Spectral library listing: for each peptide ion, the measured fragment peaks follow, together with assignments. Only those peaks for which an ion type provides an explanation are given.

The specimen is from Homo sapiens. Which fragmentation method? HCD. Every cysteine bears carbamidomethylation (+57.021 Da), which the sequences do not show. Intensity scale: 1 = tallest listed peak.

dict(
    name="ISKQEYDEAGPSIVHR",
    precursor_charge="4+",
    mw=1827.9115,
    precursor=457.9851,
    msms=[(127.086, 0.13, "internal-GP-CO"), (136.075, 0.54, "imm(Y)"), (155.081, 0.15, "internal-GP"), (157.097, 0.07, "internal-PS-CO"), (173.128, 0.26, "a2"), (175.118, 0.63, "y1"), (185.092, 0.13, "internal-PS"), (198.123, 0.06, "internal-SK-H2O"), (201.122, 0.09, "b2"), (206.126, 0.05, "y3 2+"), (216.134, 0.18, "internal-SK"), (217.081, 0.13, "internal-DE-CO"), (224.102, 0.08, "internal-GPS-H2O"), (242.113, 0.12, "internal-GPS"), (245.076, 0.28, "internal-DE"), (258.108, 0.13, "internal-QE"), (279.097, 0.10, "internal-YD"), (294.167, 0.05, "y2-H2O"), (295.152, 0.09, "y2-NH3"), (297.178, 0.07, "y5-H2O 2+"), (298.175, 0.05, "internal-PSI"), (312.177, 0.54, "y2"), (316.113, 0.07, "internal-DEA"), (344.192, 0.11, "internal-SKQ"), (354.710, 0.59, "y6 2+"), (374.217, 0.06, "y7-H2O 2+"), (383.221, 0.37, "y7 2+"), (390.128, 0.06, "internal-EYD-H2O"), (394.219, 0.06, "y3-NH3"), (408.138, 0.09, "internal-EYD"), (411.245, 1.00, "y3"), (418.738, 0.11, "y8 2+"), (421.170, 0.06, "internal-QEY"), (473.234, 0.11, "internal-SKQE"), (474.257, 0.06, "y9-H2O 2+"), (524.328, 0.46, "y4"), (536.198, 0.06, "internal-QEYD"), (586.319, 0.09, "b5"), (593.349, 0.07, "y5-H2O"), (611.360, 0.95, "y5"), (708.413, 0.64, "y6"), (765.434, 0.66, "y7"), (836.471, 0.22, "y8")]
)
P(correct): 0.99